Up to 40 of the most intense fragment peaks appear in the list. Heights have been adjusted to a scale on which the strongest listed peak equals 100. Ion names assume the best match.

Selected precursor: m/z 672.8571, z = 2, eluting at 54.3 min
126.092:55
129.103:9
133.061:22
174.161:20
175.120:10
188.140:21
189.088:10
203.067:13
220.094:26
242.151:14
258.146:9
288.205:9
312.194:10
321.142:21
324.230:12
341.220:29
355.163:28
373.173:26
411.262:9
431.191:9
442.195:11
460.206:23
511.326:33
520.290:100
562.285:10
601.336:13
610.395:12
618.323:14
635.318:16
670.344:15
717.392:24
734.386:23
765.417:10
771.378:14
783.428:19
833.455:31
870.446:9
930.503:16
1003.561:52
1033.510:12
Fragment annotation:
126.092  imm K(ac)-NH3
355.163  b3-H2O
373.173  b3
220.094  y2
460.206  b4
133.061  y1
321.142  y3
783.428  b7
670.344  b6
203.067  b2
324.230  int PII
442.195  b4-H2O
562.285  y5
765.417  b7-H2O
431.191  y4-H2O
411.262  int SPII
Hits:
1. DSK[+42.0106]SPIILQTSN (0.99)
Modifications: acetylation on K3
Mass error: +4.7 ppm
Intensity explained: 38%
Cleavages seen: 8 of 11
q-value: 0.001
Protein's organism: Saccharomyces cerevisiae

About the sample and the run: Organism of origin: Saccharomyces cerevisiae. Sample details: material: cells; medium: medium lacking leucine and uracil. Proteins were proteolysed with trypsin. Instrument: Orbitrap Eclipse; fragmentation: HCD.